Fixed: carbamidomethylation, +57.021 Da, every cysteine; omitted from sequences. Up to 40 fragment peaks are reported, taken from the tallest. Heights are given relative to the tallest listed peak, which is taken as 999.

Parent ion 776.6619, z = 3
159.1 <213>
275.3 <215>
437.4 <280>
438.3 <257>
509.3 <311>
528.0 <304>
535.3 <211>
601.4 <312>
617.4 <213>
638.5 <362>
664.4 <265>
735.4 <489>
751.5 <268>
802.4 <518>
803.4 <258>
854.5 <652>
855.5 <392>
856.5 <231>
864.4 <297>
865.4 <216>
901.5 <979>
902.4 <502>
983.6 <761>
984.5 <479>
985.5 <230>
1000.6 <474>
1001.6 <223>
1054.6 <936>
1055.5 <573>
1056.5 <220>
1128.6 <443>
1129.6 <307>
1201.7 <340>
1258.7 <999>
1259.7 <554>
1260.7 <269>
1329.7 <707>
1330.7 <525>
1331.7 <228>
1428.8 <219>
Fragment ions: 535.3: y5, 664.4: y6, 735.4: y7, 864.4: y8, 159.1: imm(W)
Best match: AGELEGEFAEMGGWEAESDASR, probability 0.60; something else, probability 0.40

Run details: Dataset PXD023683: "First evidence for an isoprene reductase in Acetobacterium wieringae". Sample conditions: organism: enrichment culture (Acetobacterium wieringae and Comamonas sp.); material: cells; medium: H2/bicarbonate minimal medium; treatment: isoprene; time: 10 days. Proteins were subjected to digestion with trypsin. Run on Orbitrap Fusion Lumos, fragmented with HCD. Fragment tolerance: 0.5 m/z.